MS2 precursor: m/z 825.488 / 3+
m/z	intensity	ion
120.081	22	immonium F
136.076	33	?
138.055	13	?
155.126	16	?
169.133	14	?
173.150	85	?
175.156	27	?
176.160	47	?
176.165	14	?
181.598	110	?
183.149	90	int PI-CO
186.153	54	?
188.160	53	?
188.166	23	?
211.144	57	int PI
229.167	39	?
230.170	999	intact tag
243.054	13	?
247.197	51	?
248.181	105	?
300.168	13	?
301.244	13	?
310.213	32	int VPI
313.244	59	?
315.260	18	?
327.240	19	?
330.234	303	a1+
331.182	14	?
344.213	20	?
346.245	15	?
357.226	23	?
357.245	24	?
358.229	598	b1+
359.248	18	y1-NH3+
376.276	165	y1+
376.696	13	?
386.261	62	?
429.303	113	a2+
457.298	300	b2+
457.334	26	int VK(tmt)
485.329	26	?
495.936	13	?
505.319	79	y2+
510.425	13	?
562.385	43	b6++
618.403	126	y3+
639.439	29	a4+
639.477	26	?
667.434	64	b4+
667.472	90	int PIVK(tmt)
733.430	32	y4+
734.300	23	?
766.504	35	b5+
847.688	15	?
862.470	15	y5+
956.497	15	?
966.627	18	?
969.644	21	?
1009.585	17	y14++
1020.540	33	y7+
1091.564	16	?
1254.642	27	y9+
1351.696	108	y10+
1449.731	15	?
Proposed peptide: (tmt)-QVPIVK(tmt)PSFGTEDLEK(tmt)
Reliability: 99%
Intensity explained: 74%; Backbone bonds with an ion: 12 of 15; Observed mass: 2473.442 Da

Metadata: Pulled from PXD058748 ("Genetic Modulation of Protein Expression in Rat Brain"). The sample material stems from Rattus norvegicus. Sample details: material: whole brain. Protein digestion was performed with trypsin. Peptides were fragmented with HCD and the spectra were recorded on Orbitrap Fusion.